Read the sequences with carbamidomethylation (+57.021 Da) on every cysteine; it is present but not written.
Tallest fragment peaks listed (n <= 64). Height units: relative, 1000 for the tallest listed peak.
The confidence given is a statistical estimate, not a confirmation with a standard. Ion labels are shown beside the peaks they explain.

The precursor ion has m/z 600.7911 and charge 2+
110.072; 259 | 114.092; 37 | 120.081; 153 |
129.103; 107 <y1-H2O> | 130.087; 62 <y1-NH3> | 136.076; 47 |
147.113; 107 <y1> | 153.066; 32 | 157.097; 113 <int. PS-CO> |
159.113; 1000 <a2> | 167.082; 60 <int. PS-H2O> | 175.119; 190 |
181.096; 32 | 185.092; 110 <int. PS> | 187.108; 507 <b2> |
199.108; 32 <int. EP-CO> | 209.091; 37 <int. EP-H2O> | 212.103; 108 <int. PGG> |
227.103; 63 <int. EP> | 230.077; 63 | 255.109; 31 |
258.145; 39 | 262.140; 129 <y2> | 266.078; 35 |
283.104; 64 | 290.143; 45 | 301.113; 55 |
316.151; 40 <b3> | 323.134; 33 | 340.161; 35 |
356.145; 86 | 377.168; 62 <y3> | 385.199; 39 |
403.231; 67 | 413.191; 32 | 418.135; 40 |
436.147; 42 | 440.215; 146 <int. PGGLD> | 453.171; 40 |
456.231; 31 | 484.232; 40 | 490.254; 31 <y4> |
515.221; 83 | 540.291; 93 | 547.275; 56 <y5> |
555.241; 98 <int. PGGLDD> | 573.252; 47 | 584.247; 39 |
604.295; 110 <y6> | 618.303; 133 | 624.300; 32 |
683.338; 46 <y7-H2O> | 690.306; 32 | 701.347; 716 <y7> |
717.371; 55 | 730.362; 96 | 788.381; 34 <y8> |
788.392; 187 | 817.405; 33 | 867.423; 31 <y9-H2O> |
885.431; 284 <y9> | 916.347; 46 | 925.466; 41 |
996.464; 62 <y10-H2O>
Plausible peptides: {"SVEPSPGGLDDK": "near certain"}
PTMs: none
Formula: C50H81N13O21
Monoisotopic mass: 1199.5670 Da
Mass error: +0.5 ppm
Matched intensity: 63%
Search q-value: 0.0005
Order not fixed by the main ion series: S1-V2

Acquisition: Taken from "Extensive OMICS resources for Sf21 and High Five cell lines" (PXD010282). Species in the dataset: Spodoptera frugiperda and Trichoplusia ni. Sample conditions: strain: Sf21; material: cells; extract: tryptic peptides, high pH reversed-phase prefractionated; method: MaxQuant Andromeda peak list, HCD FTMS. Enzymatic digestion was performed using trypsin. These are deconvoluted peaks, so an ion of higher charge, the precursor included, can appear at its 1+ m/z.